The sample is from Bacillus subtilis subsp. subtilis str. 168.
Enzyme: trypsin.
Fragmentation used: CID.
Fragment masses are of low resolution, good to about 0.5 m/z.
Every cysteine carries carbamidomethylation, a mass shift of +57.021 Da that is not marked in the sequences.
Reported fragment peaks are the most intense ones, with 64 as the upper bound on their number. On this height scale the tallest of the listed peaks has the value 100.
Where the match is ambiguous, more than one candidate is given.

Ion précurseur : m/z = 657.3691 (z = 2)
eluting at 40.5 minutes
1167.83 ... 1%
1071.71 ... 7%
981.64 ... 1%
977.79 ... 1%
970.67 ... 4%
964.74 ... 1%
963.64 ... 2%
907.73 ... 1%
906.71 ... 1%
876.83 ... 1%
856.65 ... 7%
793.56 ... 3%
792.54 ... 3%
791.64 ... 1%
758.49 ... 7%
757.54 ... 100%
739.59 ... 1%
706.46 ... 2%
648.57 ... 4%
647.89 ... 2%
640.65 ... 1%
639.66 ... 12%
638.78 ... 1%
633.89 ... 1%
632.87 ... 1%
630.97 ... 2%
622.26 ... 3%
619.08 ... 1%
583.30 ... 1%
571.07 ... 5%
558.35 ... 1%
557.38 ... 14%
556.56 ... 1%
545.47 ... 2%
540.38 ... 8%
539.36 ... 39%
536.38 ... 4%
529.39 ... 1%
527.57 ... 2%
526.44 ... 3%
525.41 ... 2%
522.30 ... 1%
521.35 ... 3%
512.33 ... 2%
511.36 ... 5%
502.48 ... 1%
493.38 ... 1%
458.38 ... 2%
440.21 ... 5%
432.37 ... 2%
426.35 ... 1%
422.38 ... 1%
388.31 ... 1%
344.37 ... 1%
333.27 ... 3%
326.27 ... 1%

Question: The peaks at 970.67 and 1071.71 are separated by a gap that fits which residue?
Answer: Gap of 101.04 observed, consistent with residue mass 101.05 for threonine (T).

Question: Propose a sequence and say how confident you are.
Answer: ELTNVPDIVSVK (0.99)

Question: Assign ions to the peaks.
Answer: y7 = 757.54, b5-H2O = 539.36, b5 = 557.38, y8 = 856.65, y10 = 1071.71, y7 M+1 = 758.49, b4-H2O = 440.21, prec-H2O^2+ = 648.57, y10^2+ = 536.38, y9 = 970.67, y3 = 333.27, y4 = 432.37, b5 M+1 = 558.35